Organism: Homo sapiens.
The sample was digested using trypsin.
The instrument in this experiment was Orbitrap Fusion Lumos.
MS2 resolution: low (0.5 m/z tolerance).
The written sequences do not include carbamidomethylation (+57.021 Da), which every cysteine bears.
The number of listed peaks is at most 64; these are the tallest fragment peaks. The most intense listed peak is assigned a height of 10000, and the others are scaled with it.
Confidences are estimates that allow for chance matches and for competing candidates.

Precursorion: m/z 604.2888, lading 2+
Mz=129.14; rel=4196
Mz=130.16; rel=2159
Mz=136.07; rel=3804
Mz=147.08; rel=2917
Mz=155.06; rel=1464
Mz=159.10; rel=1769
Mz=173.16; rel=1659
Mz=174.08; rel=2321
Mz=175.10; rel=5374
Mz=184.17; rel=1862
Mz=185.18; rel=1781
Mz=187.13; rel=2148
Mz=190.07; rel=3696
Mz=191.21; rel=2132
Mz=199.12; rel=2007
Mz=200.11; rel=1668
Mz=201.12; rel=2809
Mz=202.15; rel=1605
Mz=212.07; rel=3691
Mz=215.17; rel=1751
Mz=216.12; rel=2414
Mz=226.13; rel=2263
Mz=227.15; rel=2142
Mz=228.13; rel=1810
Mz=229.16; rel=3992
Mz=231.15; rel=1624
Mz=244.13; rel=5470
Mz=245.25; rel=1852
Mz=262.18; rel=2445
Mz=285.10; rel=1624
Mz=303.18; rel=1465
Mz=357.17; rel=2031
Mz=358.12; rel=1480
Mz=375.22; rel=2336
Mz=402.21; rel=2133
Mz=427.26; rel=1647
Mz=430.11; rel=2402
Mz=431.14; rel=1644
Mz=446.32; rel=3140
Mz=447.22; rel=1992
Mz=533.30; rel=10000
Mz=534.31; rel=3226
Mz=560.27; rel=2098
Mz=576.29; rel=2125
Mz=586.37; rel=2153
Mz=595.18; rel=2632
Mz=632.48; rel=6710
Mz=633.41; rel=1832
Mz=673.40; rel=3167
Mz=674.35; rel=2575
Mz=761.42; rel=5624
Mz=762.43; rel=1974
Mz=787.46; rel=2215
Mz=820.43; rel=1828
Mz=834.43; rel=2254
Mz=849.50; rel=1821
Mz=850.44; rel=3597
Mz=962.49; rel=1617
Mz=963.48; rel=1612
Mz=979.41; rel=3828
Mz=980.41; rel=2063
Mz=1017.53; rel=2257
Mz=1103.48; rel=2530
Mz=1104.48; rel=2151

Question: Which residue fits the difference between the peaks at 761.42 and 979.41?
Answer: Here the gap is 217.99, a match for tryptophan (W) with dioxidation with its residue mass of 218.07.

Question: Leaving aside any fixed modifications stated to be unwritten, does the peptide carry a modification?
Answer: Yes - dioxidation on W3.

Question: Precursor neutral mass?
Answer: From (m/z − 1.00728) × 2 we get 1206.563 Da.

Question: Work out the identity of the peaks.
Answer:
ion	m/z
y1+	175.10
y2+	262.18
y3+	375.22
y4+	446.32
y5+	533.30
y6+	632.48
y7+	761.42
y8+	979.41
b2+	229.16
b4+	576.29
y2-H2O+	244.13
y8-NH3+	962.49
b2-NH3+	212.07
b3-NH3+	430.11
a2+	201.12
prec-H2O++	595.18
y5+ iso1	534.31
y6+ iso1	633.41
y7+ iso1	762.43
y8+ iso1	980.41

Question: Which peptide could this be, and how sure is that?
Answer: NNW[+31.9898]EVSALSR
Confidence in the match: good, 90%
Other possibilities: none found

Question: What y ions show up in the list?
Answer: y1, y2, y3, y4, y5, y6, y7 and y8.

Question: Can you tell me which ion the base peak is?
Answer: Ion y5+ is the peak at m/z 533.30: the last 5 residues (SALSR), charge 1+.